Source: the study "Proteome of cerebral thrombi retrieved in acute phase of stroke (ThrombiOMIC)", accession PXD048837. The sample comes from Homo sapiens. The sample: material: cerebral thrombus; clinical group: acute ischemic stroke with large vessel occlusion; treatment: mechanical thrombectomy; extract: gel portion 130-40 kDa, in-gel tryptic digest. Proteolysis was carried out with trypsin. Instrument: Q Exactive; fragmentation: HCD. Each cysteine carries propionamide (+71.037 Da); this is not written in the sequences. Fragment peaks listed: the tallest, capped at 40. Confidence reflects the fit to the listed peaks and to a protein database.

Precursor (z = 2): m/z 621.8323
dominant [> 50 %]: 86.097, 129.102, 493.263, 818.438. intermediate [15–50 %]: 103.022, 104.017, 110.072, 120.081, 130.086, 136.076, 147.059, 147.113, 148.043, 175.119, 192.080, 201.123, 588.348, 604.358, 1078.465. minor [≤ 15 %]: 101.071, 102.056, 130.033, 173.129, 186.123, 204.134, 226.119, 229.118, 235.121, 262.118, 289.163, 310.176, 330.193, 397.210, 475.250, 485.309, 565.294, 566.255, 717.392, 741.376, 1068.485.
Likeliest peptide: ISFAHNVAAQGK (prob. 65%)
Measured neutral mass: 1241.650 Da
Fragment assignments: 147.113 is y1 | 204.134 is y2 | 565.294 is y11^2 | 201.123 is b2 | 129.102 is y1-18 | 130.086 is y1-17 | 186.123 is y2-18 | 173.129 is a2 | 86.097 is imm. L/I | 101.071 is imm. Q | 110.072 is imm. H | 120.081 is imm. F